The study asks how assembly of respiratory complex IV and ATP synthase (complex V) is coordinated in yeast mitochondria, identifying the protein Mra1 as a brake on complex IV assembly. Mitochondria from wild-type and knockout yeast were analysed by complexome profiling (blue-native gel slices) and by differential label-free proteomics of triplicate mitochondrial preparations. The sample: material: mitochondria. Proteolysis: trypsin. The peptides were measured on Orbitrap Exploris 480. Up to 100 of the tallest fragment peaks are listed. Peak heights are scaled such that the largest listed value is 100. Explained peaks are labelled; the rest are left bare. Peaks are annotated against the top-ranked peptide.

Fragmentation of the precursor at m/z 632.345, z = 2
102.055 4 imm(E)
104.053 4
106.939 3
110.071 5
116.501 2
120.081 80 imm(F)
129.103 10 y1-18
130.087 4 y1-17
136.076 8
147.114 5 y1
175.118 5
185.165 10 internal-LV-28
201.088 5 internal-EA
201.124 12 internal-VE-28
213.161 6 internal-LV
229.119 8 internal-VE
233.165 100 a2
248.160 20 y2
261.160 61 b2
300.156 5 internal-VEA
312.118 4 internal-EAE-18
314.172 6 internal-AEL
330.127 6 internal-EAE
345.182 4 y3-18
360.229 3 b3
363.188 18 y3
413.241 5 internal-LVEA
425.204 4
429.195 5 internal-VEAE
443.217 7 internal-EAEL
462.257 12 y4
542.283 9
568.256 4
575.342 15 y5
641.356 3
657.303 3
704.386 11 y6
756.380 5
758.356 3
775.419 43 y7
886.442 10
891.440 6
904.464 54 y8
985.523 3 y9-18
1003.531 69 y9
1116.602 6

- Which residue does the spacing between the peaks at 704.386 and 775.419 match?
  The spacing of 71.033 matches alanine (A), whose residue mass is 71.037.

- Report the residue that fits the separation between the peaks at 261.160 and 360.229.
  Gap of 99.069 observed, consistent with residue mass 99.068 for valine (V).

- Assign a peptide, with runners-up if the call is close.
  1) FLVEAELVN[Deamidated]TK, probability 0.99

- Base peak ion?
  That's a2 at m/z 233.165, in other words the first 2 residues (FL), charge 1+, minus CO.

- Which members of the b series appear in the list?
  b2 and b3.

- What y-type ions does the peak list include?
  y1, y2, y3, y4, y5, y6, y7, y8 and y9.

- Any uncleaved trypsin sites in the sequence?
  It has none.